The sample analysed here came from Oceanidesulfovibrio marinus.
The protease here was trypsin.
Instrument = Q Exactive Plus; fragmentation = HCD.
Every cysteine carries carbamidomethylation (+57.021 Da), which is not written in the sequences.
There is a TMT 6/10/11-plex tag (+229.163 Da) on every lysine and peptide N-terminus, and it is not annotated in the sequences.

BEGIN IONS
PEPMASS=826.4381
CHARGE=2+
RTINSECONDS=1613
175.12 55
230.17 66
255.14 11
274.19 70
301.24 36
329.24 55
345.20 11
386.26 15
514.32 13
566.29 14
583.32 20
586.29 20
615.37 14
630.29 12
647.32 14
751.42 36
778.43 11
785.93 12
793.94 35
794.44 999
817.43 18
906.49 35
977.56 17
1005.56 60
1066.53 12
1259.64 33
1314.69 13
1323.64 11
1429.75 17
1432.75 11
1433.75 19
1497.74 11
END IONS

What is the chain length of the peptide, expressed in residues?
13 residues long.

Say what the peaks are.
y_1 +R at 175.12; y_2 +V at 274.19; y_5 +PM[Oxidation]E at 647.32; y_12 at 1323.64; b_1 +V at 329.24; b_2 +G at 386.26; b_4 +GA at 514.32; b_5 +T at 615.37; b_6 +Y at 778.43; b_7 +Q at 906.49; b_8 +V at 1005.56; y_5-CH4SO at 583.32; y_5-NH3 at 630.29; y_12-CH4SO at 1259.64; b_11-CH4SO at 1314.69; a_1 at 301.24; a_8 at 977.56; p-CH4SO^2 at 794.44; p-H2O^2 at 817.43; whole tag at 230.17

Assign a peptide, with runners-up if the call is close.
VGGATYQVPM[Oxidation]EVR
Est. probability: 0.99

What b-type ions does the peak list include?
b1, b2, b4, b5, b6, b7 and b8.